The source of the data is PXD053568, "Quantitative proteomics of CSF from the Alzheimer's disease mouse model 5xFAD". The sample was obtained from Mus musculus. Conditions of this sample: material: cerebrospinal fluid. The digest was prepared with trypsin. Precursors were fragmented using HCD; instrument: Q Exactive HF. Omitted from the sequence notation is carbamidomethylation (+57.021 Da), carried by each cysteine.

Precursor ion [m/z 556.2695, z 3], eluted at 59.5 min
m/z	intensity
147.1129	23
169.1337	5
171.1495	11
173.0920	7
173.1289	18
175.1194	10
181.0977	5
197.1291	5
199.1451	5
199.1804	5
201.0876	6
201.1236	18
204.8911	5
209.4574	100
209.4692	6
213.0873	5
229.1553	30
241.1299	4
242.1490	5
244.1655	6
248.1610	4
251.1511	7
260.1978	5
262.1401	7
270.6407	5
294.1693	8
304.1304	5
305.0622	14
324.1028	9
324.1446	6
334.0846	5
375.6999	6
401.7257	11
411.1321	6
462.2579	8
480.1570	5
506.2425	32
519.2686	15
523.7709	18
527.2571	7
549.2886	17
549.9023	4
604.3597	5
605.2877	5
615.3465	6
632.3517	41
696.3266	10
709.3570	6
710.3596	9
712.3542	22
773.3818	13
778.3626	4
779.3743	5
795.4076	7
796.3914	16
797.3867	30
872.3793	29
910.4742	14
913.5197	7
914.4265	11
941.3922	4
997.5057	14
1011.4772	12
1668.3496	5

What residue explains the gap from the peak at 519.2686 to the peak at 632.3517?
A gap of 113.0831 fits leucine or isoleucine (L/I), residue mass 113.0841.

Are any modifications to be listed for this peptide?
Modifications to report: none.

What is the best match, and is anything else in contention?
IHGPNLYCYSSIDK
Confidence in the match: almost certain
Next best: none found

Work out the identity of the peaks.
147.1129 y1, 251.1511 b2, 262.1401 y2, 411.1321 internal CYS, 462.2579 y4, 519.2686 b5, 549.2886 y5, 604.3597 a6, 632.3517 b6, 712.3542 y6, 795.4076 b7, 872.3793 y7